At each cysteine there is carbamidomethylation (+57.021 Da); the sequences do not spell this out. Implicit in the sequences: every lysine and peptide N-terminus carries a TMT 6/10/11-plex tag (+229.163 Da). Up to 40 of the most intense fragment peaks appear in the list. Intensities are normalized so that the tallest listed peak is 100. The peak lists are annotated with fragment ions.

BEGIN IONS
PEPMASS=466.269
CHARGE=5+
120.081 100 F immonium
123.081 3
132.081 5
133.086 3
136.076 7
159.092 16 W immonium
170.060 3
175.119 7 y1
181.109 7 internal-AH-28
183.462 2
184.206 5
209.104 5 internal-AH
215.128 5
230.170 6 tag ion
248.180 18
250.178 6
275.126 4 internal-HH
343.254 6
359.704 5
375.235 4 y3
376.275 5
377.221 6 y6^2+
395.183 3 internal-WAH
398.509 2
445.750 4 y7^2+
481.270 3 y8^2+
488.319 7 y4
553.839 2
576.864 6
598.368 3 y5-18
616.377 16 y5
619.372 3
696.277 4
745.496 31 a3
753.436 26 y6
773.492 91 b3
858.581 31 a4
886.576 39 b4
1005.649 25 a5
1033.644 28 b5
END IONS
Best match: KGELFFWAHHQLTVR (prob. 0.99)
Mods: only the fixed ones
Calculated monoisotopic mass: 2326.3104 Da
Intensity explained: 83%
Order taken from the database: K1-E3, F6-W7, T13-V14

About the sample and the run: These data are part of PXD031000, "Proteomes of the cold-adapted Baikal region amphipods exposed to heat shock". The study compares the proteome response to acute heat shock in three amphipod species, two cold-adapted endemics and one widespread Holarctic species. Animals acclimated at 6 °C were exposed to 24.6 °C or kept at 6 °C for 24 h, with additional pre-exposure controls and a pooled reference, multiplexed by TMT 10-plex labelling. The sample: organism: Eulimnogammarus cyaneus; material: whole body; mixed conditions: heat shock (24.6 °C, 24 h), control 6 °C before and after exposition, pooled reference. Digestion was done with trypsin. The instrument was Q Exactive. Fragment peaks have been charge-reduced to 1+ wherever their charge could be determined.